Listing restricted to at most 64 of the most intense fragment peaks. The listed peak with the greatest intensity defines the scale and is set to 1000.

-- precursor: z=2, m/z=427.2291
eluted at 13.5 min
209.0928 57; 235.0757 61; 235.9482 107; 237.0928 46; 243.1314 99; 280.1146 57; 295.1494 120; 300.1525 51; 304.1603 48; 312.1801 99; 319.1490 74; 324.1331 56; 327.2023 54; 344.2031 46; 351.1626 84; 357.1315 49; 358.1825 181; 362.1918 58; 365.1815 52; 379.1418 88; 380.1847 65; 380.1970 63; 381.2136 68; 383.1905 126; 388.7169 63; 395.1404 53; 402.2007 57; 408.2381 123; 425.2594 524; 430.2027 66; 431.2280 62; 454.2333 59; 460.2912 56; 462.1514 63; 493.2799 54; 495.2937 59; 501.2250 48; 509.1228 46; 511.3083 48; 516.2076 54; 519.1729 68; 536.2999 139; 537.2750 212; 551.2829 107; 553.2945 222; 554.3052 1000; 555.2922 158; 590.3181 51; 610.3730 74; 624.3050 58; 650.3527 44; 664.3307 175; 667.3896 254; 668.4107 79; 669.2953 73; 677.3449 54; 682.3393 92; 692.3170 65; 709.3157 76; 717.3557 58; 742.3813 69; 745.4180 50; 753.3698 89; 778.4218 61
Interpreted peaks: 295.1494 -> y2-NH3, 300.1525 -> b3, 312.1801 -> y2, 408.2381 -> y3-NH3, 425.2594 -> y3, 493.2799 -> int IELH, 536.2999 -> y4-H2O, 537.2750 -> y4-NH3, 554.3052 -> y4, 650.3527 -> y5-NH3, 667.3896 -> y5, 778.4218 -> y6-H2O
Call: GEIELHR (strong, 95%)
Formula: C36H60N12O12; Calculated mass: 852.4454 Da; Share of listed intensity explained: 41%; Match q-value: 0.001; Source protein: Malate/L-lactate dehydrogenase family protein (BruAb2_0939, F8WJV0); Residues: 188-194; Precursor neutral mass: 852.444 Da; Stretches of unproven order: G1-E2, H6-R7

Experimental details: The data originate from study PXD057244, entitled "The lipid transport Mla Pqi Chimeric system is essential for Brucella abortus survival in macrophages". The sample comes from Brucella abortus. Protease: trypsin. Recorded on timsTOF Pro.